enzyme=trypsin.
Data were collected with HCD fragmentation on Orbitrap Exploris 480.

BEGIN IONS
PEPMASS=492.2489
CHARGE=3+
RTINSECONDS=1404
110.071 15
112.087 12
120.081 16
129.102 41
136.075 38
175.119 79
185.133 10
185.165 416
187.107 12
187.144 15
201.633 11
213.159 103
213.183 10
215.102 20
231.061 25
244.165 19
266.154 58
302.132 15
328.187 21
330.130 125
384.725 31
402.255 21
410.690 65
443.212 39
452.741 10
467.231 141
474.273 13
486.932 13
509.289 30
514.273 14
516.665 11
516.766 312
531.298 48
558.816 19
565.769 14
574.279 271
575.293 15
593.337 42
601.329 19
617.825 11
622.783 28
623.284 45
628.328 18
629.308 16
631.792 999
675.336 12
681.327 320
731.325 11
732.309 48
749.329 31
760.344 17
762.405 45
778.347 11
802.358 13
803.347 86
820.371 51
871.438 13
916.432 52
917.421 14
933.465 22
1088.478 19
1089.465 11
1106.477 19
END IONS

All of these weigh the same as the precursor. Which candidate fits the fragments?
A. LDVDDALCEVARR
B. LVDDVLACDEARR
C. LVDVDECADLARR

Best fit: B
Per candidate, the matched b and y ions number 8 for A, 16 for B and 10 for C.

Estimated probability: 99%
Marked peaks: imm. R-NH3 112.087, y1 175.119, a2 185.165, internal VD-CO 187.107, y3(2+) 201.633, b2 213.159, internal VD 215.102, internal DD 231.061, y4(2+) 266.154, b3 328.187, internal VDD 330.130, y3 402.255, y7(2+) 410.690, b4 443.212, y8(2+) 467.231, y4-NH3 514.273, y9(2+) 516.766, y4 531.298, y10-NH3(2+) 565.769, y10(2+) 574.279, y11-H2O(2+) 622.783, y11-NH3(2+) 623.284, y11(2+) 631.792, y12(2+) 681.327, y6-H2O 731.325, y6-NH3 732.309, y6 749.329, y7-H2O 802.358, y7-NH3 803.347, y7 820.371, y8-NH3 916.432